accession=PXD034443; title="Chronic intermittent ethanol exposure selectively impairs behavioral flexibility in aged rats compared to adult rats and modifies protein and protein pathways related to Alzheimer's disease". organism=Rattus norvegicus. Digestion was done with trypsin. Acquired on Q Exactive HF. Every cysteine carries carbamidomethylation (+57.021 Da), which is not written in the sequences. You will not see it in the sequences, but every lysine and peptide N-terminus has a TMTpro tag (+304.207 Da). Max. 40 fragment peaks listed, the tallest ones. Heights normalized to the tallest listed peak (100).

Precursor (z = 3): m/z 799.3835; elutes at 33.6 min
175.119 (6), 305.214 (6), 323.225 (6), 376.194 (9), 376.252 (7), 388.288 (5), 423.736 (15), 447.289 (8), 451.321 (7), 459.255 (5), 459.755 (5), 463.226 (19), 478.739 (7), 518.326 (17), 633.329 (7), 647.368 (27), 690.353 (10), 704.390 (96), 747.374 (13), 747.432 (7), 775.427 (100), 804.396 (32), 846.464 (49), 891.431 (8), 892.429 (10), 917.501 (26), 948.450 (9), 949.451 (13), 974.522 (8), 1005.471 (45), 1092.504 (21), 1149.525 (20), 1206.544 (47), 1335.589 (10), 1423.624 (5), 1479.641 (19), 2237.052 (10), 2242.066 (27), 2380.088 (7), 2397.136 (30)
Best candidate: AAAEGAAAGSEGGSGGSGGGGISGGSR 99%
Elemental formula: C87[13C]7H155N31[15N]2O40; Mass error: +0.1 ppm; Explained intensity: 81%; From protein: Proline rich 36 (Prr36, D3ZUH5); Observed mass: 2395.129 Da; Order taken from the database: G21-I22, G24-S26
Peak labels: y1 175.119; y4 376.194; y5 463.226; y7 633.329; y8 690.353; y9 747.374; y10 804.396; y11 891.431; y12 948.450; y13 1005.471; y14 1092.504; y15 1149.525; y16 1206.544; y17 1335.589; y19 1479.641; b1 376.252; b2 447.289; b3 518.326; b4 647.368; b5 704.390; b6 775.427; b7 846.464; b8 917.501; b9 974.522; a6 747.432; whole tag 305.214